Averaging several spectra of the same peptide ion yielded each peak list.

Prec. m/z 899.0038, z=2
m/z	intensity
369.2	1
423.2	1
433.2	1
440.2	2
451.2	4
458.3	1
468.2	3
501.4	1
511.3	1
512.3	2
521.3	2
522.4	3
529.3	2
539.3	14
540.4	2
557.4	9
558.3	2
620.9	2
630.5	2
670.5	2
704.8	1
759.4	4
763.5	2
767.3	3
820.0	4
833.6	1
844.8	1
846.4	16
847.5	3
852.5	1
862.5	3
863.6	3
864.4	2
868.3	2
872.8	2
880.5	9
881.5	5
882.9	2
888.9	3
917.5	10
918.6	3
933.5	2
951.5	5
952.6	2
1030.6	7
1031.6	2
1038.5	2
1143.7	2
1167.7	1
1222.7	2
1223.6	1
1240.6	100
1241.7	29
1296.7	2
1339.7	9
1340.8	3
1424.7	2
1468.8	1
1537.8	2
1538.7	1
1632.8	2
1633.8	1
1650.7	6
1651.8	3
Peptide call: ASLGEVPILASEEQLLK [0.99]
Theoretical neutral mass: 1795.9931 Da
Explained intensity: 82%
Cleavages seen: 11 of 16
Fragment ions: b6-H2O (539.3); b6-H2O 13C (540.4); b6 (557.4); b6 13C (558.3); y5 (630.5); y12^2 (670.5); y6 (759.4); b8 (767.3); y15^2 (820.0); y7 (846.4); y7 13C (847.5); b9-H2O (862.5); y16^2 (863.6); b9 (880.5); b9 13C (881.5); y8 (917.5); y8 13C (918.6); b10-H2O (933.5); b10 (951.5); b10 13C (952.6); y9 (1030.6); y9 13C (1031.6); y11-H2O (1222.7); y11 (1240.6); y11 13C (1241.7); y12 (1339.7); y12 13C (1340.8); b15 (1537.8); b15 13C (1538.7); b16 (1650.7); b16 13C (1651.8)

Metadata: The sample is from Schizosaccharomyces pombe. Fragmentation was done with CID. Fragment tolerance: 0.5 m/z.